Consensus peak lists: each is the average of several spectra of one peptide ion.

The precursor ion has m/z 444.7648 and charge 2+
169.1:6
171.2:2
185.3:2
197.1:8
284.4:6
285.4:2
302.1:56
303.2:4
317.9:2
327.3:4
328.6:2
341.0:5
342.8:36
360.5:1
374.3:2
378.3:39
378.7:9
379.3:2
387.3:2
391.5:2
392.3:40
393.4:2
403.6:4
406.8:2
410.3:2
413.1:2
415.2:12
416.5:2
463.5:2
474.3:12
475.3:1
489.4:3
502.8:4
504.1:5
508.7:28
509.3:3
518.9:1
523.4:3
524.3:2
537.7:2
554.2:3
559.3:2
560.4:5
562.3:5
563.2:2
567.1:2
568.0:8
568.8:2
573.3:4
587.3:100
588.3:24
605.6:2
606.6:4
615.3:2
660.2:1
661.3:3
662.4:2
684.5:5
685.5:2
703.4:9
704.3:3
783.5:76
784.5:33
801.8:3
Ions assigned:
y_3 302.1
b_3 327.3
b_6^2 342.8
b_7^2 392.3
y_4 415.2
b_4 474.3
b_4 iso1 475.3
y_5 562.3
y_5 iso1 563.2
b_5 587.3
b_5 iso1 588.3
y_6 661.3
b_6 684.5
b_6 iso1 685.5
b_7 783.5
b_7 iso1 784.5
Peptide: KVVM(ox)IPVS (0.99)
Modifications: oxidation on M4; Chemical formula: C40H73N9O11S; Calculated monoisotopic mass: 887.5150 Da; Share of listed intensity explained: 66%; From protein: Glutathione S-transferase GstB (gstB, P0ACA7); Protein positions: 201-208; Residues the ladder does not order: K1-V2

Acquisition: Species: Escherichia coli. These are CID spectra. Fragment m/z values are accurate only to about 0.5.